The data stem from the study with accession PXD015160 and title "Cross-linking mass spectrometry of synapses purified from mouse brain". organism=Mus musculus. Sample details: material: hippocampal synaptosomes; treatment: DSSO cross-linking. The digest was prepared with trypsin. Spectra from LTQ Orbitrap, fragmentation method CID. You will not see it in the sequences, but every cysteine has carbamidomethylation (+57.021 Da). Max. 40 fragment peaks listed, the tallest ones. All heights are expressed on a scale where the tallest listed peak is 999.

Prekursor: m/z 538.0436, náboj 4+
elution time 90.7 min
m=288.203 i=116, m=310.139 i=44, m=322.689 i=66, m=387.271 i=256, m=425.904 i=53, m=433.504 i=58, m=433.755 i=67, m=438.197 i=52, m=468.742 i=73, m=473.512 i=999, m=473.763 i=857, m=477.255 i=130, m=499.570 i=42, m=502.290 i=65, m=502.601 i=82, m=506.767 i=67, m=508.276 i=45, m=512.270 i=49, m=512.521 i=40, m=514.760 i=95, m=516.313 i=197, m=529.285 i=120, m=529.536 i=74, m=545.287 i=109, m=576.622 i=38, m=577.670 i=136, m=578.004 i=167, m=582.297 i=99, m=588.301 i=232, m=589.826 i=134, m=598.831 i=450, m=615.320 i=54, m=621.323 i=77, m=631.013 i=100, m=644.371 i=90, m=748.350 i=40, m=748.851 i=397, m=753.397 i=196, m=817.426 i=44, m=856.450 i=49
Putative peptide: FFTRHPPVLTPPDQEVIR
Match confidence: very likely, 90%
Also possible: none close
PTMs: none
Calculated monoisotopic mass: 2148.1480 Da
Precursor error: -1.3 ppm
Intensity explained: 40%
Cleavages seen: 6 of 17
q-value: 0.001
Source protein: Isoform Beta-II of Protein kinase C beta type (Prkcb, P68404-2)
Observed mass: 2148.145 Da
Assignments:
y2: 288.20
int(PPD): 310.14
y5^2: 322.69
y3: 387.27
int(PPDQ): 438.20
y8-17^2: 468.74
y8^2: 477.26
b13^3: 502.60
y4: 516.31
b14^3: 545.29
b15^3: 588.30
b10-18^2: 589.83
b10^2: 598.83
b16^3: 621.32
y5: 644.37
b13^2: 753.40
b14^2: 817.43
y7: 856.45